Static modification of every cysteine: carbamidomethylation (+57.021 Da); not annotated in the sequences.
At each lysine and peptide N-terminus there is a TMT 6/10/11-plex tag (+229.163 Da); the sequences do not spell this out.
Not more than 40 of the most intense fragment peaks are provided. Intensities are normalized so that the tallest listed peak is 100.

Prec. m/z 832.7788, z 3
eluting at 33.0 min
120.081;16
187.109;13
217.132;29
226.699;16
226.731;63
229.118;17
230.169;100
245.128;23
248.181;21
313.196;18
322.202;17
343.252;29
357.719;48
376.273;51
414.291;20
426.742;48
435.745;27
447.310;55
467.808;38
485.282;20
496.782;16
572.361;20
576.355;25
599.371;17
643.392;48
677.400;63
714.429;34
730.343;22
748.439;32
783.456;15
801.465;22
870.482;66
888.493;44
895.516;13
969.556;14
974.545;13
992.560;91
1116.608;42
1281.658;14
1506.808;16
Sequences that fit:
1) LAASAASSVEVSSDPFATEAK [0.99]
Chemical formula: C103[13C]8H180N24[15N]2O38
Theoretical neutral mass: 2495.3161 Da
Explained intensity: 71%
Precursor neutral mass: 2495.315 Da
Residues whose order the peaks leave open: A3-S4, V9-E10, S12-D14
Fragment annotation: 120.08 [immonium F], 187.11 [SV internal], 217.13 [PF-CO internal], 229.12 [VE internal], 230.17 [tag ion], 245.13 [PF internal], 343.25 [b1], 376.27 [y1], 414.29 [b2], 447.31 [y2], 496.78 [y7++], 572.36 [b4], 576.36 [y3], 643.39 [b5], 677.40 [y4], 714.43 [b6], 748.44 [y5], 783.46 [b7-H2O], 801.47 [b7], 870.48 [b8-H2O], 888.49 [b8], 895.52 [y6], 969.56 [b9-H2O], 974.55 [y7-H2O], 992.56 [y7], 1116.61 [b10], 1281.66 [y10]

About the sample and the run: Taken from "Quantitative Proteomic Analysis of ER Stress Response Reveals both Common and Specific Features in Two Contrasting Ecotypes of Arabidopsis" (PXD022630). The biological source of the sample is Arabidopsis thaliana. Recorded for this sample: material: whole seedlings. Peptides were generated by digestion with trypsin. Data were collected with HCD fragmentation on Q Exactive.